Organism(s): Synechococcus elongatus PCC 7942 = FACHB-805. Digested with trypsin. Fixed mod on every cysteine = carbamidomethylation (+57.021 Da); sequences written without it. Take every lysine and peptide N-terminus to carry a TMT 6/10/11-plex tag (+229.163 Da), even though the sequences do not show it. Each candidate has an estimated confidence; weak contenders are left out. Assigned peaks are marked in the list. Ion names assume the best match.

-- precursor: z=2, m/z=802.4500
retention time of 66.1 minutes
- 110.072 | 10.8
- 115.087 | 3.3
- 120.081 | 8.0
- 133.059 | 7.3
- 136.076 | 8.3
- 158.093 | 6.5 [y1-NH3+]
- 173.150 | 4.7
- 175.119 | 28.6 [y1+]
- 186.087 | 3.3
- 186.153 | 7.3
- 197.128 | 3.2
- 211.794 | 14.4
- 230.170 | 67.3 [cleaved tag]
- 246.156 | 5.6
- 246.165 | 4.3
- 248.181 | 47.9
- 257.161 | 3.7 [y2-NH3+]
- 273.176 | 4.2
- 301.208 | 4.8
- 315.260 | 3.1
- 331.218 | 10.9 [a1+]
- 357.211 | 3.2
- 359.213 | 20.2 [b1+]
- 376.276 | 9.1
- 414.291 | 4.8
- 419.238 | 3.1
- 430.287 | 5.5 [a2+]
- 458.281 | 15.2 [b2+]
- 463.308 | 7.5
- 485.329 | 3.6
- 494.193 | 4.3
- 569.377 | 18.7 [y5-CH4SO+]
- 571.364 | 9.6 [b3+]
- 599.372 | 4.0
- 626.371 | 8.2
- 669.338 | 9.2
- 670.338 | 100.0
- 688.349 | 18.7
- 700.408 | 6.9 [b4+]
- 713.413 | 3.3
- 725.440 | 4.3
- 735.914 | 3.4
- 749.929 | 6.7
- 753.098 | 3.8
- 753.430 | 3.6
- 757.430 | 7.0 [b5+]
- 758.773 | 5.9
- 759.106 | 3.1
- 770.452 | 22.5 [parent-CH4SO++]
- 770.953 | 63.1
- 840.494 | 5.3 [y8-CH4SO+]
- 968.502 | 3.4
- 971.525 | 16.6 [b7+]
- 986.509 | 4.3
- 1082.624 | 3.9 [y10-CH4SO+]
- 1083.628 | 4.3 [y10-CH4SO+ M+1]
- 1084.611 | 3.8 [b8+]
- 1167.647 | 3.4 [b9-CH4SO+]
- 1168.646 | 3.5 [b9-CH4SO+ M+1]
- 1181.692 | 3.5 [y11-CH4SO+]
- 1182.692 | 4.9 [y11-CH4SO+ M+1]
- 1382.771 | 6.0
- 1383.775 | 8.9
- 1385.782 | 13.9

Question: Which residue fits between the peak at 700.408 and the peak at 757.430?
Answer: The distance between the peaks is 57.022, which fits the residue mass of glycine (G), 57.021.

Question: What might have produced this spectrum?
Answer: EVIEGVDLM[Oxidation]VVR
Confidence: 99%